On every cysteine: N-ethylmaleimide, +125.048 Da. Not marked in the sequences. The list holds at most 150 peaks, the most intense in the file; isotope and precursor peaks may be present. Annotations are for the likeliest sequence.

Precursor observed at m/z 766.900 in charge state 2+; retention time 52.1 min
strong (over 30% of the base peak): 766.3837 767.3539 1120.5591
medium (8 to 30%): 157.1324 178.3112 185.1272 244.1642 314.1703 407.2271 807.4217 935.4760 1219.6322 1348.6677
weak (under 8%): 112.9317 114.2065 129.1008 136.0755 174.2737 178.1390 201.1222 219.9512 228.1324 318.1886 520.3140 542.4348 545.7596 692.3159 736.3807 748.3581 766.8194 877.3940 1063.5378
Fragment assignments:
y(1)-H2O: 129.1008
immonium Y: 136.0755
a(2): 157.1324
b(2): 185.1272
y(2): 244.1642
b(3): 314.1703
y(3): 407.2271
y(4): 520.3140
y(6): 736.3807
y(7): 807.4217
y(8): 935.4760
y(9): 1063.5378
y(10): 1120.5591
y(11): 1219.6322
y(12): 1348.6677
Candidate: AIEVGQQATDLYPK
How sure: very strong, 99%
Elemental formula: C68H109N17O23
Monoisotopic mass: 1531.7882 Da
Cleavages seen: 10 of 13
Protein: BY PROTMAP: gi|472580707|gb|EMS18485.1| Pol II transcription elongation factor [Rhodosporidium toruloides NP11] gi|647402933|emb|CDR49121.1| RHTO0S23e01068g1_1 [Rhodosporidium toruloides] (FGENESH: predicted gene_1.53, A0A0K3C6C1)
Residues: 940-953
Organism: Rhodotorula toruloides
Order not fixed by the main ion series: A1-I2, T9-D10, P13-K14

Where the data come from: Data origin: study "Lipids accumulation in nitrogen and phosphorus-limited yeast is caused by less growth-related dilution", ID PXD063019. The study's record names Yarrowia lipolytica and Rhodotorula toruloides. Conditions of this sample: strain: IFO0880; material: cells; method: label-free data-dependent acquisition, Orbitrap Fusion Lumos. Protease used: trypsin. Peptides were fragmented with HCD.